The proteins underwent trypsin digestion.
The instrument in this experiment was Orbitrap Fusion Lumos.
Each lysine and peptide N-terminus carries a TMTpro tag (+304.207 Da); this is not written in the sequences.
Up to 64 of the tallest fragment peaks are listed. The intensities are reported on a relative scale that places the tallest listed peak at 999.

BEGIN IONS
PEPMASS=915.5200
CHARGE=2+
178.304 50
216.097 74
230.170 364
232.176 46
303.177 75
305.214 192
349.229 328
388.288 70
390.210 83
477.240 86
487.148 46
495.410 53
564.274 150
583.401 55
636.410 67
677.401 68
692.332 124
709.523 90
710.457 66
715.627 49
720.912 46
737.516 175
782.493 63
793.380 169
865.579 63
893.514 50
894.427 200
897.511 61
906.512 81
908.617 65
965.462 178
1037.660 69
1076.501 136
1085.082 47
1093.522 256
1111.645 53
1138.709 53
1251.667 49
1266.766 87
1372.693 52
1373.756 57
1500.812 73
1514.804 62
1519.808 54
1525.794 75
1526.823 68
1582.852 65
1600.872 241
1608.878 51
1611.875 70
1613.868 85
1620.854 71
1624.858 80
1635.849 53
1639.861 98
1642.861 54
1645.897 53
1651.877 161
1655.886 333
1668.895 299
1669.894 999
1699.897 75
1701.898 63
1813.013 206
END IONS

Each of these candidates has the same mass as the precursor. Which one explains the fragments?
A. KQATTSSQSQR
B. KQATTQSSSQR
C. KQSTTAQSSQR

(B)
Counting the matched b and y ions gives 12 for A, 16 for B and 9 for C.

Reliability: almost certain
Explained peaks:
- 303.177: y2
- 390.210: y3
- 477.240: y4
- 564.274: y5
- 692.332: y6
- 793.380: y7
- 894.427: y8
- 965.462: y9
- 1093.522: y10
- 737.516: b1
- 865.579: b2
- 1037.660: b4
- 1138.709: b5
- 1266.766: b6
- 677.401: b7^2+
- 720.912: b8^2+
- 1076.501: y10-NH3
- 709.523: a1
- 908.617: a3
- 906.512: p-H2O^2+
- 305.214: intact tag